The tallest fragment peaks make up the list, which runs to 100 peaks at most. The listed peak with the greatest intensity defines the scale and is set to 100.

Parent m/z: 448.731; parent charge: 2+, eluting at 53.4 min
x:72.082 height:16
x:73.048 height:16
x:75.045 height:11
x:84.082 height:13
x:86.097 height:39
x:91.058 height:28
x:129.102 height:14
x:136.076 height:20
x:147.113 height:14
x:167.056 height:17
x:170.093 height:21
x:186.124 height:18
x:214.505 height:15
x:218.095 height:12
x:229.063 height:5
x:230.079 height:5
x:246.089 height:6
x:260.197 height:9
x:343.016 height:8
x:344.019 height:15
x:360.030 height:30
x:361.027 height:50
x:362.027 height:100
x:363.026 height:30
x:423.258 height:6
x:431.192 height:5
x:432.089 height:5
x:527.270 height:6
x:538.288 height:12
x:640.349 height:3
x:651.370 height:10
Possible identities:
#1 NMIDYLK, probability 99%
PTMs: none
Molecular formula: C40H65N9O12S
Theoretical neutral mass: 895.4473 Da
Protein: EF-hand calcium-binding domain-containing protein, putative (PF3D7_1025000, Q8IJF4)
Stretches of unproven order: N1-M2
Interpreted peaks: 84.08 (K-NH3 immonium) | 86.10 (L/I immonium) | 129.10 (y1-H2O) | 136.08 (Y immonium) | 147.11 (y1) | 218.10 (a2) | 229.06 (b2-NH3) | 246.09 (b2) | 260.20 (y2) | 423.26 (y3) | 538.29 (y4) | 651.37 (y5)

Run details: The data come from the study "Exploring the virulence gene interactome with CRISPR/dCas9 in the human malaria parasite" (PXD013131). The sample under study is from Plasmodium falciparum 3D7. The sample: strain: 3D7. Proteolysis: trypsin. For these measurements the instrument was Q Exactive HF-X and fragmentation was done by HCD.